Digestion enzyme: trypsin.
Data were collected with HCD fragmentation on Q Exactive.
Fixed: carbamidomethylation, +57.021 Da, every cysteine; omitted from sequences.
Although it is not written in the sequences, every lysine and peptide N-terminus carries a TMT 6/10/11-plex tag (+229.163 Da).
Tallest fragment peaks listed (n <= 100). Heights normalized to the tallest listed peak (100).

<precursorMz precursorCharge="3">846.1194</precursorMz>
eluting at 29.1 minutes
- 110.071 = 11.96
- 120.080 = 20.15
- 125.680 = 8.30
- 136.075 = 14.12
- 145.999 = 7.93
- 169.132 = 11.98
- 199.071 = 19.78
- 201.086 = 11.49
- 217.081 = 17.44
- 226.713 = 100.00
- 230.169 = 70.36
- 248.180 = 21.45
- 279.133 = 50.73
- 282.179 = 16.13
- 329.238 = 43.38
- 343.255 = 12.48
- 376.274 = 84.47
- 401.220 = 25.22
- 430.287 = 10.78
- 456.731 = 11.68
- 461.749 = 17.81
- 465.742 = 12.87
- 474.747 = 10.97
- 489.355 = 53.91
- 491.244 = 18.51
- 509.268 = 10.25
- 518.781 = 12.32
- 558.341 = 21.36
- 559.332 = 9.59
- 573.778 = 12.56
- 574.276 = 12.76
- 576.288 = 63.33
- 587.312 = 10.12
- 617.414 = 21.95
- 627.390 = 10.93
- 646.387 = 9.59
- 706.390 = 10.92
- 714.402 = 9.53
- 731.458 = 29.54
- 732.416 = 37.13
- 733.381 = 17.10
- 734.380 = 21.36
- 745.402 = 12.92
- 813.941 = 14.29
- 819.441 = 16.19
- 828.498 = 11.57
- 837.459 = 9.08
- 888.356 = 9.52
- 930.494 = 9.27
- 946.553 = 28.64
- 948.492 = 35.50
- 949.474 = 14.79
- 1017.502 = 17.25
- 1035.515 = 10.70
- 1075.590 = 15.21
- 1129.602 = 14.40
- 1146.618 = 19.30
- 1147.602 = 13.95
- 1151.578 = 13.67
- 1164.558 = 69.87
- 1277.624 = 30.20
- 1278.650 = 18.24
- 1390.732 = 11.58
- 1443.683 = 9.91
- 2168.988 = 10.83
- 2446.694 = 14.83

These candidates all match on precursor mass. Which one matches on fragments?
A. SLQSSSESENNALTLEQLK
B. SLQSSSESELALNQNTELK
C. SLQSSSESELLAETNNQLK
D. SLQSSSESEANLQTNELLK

Answer: C

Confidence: 99%
Fragment assignments:
| m/z | ion |
|---|---|
| 376.274 | y1 |
| 489.355 | y2 |
| 617.414 | y3 |
| 731.458 | y4 |
| 946.553 | y6 |
| 1075.590 | y7 |
| 1146.618 | y8 |
| 430.287 | b2 |
| 558.341 | b3 |
| 732.416 | b5 |
| 819.441 | b6 |
| 948.492 | b7 |
| 1035.515 | b8 |
| 1164.558 | b9 |
| 1277.624 | b10 |
| 1390.732 | b11 |
| 1129.602 | y8-NH3 |
| 714.402 | b5-H2O |
| 1017.502 | b8-H2O |
| 230.169 | tag ion |
| 1147.602 | y8 isotope |